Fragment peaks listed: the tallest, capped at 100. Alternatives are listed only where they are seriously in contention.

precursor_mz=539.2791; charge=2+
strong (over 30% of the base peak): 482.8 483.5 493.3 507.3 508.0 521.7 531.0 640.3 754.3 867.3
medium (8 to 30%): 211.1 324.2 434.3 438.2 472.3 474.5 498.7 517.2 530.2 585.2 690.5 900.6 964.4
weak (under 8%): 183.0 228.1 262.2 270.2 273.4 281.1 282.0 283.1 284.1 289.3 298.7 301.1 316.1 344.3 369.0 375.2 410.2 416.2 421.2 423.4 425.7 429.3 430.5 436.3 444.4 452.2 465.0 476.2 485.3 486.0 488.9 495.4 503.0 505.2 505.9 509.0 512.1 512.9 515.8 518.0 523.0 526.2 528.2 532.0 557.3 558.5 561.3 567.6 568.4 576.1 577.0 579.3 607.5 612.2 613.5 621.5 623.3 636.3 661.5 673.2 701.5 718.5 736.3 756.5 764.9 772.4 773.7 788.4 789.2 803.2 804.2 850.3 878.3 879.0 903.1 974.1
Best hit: LPINFGM[Oxidation]NR [99%]
PTMs: oxidation on M7 | Chemical formula: C47H76N14O13S | Monoisotopic mass: 1076.5437 Da | Error: -0.0 ppm | Intensity explained: 49% | Bond coverage: 6 of 8 | Protein match: Uncharacterized protein (NCL1_33065, A0A8X6NLL6) | Protein's organism: Nephila pilipes | Residues the ladder does not order: M7-R9
Interpreted peaks:
754.3 → y6+
482.8 → y8++
867.3 → y7+
640.3 → y5+
493.3 → y4+
530.2 → precursor-H2O++
585.2 → b5+
211.1 → b2+
964.4 → y8+
324.2 → b3+
438.2 → b4+
434.3 → y7++
421.2 → b4-NH3+
850.3 → y7-NH3+
436.3 → y3+
736.3 → y6-H2O+
568.4 → b5-NH3+
557.3 → a5+
476.2 → y4-NH3+

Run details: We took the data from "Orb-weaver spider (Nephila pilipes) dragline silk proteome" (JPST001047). The biological material was derived from Nephila pilipes. Conditions of this sample: material: dragline silk. Proteolytic enzyme: trypsin. The instrument was LTQ Orbitrap. Fragment m/z values are accurate only to about 0.5.